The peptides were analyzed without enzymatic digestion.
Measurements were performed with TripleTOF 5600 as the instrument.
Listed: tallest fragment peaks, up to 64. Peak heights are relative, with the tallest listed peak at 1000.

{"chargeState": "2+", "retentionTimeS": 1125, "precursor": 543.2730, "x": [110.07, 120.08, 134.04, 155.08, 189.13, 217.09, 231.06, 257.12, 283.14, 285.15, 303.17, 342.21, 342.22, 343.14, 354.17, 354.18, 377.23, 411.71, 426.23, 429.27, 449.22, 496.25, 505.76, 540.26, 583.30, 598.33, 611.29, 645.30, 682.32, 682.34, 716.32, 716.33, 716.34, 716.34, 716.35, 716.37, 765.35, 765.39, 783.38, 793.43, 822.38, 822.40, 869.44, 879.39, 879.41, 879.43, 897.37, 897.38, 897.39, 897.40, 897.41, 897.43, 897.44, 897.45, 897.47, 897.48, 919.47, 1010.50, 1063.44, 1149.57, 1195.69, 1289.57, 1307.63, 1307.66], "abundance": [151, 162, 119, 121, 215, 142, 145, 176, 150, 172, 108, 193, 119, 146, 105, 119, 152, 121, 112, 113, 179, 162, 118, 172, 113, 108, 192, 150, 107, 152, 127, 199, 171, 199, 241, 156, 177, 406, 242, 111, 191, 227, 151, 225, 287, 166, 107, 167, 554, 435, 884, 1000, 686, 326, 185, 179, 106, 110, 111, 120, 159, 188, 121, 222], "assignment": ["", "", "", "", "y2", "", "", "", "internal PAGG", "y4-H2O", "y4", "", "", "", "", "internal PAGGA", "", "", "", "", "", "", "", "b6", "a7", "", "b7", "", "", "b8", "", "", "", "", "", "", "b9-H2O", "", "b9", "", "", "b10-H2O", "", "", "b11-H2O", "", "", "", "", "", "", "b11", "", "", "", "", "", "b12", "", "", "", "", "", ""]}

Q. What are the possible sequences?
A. WPAGGAAATGGLG
Posterior probability: 0.95
Could also be: none

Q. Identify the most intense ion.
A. The ion at m/z 897.43 is b11, corresponding to the first 11 residues (WPAGGAAATGG), charge 1+.

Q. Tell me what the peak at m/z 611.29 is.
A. The ion b7 accounts for m/z 611.29: the first 7 residues (WPAGGAA), charge 1+.

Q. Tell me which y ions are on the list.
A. y2 and y4.